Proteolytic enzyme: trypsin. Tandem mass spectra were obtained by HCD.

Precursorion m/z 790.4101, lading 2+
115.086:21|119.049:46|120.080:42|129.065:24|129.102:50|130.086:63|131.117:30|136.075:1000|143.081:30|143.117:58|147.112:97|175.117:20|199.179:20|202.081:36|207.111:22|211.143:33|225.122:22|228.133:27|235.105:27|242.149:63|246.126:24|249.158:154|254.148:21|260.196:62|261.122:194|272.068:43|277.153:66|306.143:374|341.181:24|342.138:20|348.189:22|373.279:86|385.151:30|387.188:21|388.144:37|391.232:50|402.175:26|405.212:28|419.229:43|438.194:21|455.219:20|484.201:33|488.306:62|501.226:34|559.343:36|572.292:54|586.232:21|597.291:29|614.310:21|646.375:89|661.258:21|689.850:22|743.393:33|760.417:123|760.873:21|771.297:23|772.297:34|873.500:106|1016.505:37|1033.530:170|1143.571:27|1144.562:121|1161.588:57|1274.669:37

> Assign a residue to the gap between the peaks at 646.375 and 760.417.
Gap 114.042: asparagine (N), residue mass 114.043.

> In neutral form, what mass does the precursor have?
M = (m/z − 1.00728) × 2 = 1578.806 Da.

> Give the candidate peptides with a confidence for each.
AAYLQC(cam)LNSADLLK (99%)

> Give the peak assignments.
a2: 115.086
y1-H2O: 129.102
y1-NH3: 130.086
imm(Y): 136.075
b2: 143.081
y1: 147.112
NS internal: 202.081
AY-CO internal: 207.111
LN internal: 228.133
AY internal: 235.105
LQ internal: 242.149
YL-CO internal: 249.158
y2: 260.196
YL internal: 277.153
b3: 306.143
AYL internal: 348.189
y3: 373.279
SADL internal: 387.188
NSAD internal: 388.144
a4: 391.232
YLQ internal: 405.212
b4: 419.229
y4: 488.306
y5: 559.343
y10-H2O 2+: 572.292
y6: 646.375
y7-NH3: 743.393
y7: 760.417
y8: 873.500
y9-NH3: 1016.505
y9: 1033.530
y10-H2O: 1143.571
y10-NH3: 1144.562
y10: 1161.588
y11: 1274.669

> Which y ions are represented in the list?
y1, y2, y3, y4, y5, y6, y7, y8, y9, y10 and y11.

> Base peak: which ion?
The ion observed at m/z 136.075 is imm(Y). It represents the immonium ion of tyrosine.

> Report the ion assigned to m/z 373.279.
m/z 373.279 is identified as y3, representing the last 3 residues (LLK), charge 1+.

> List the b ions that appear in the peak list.
b2, b3 and b4.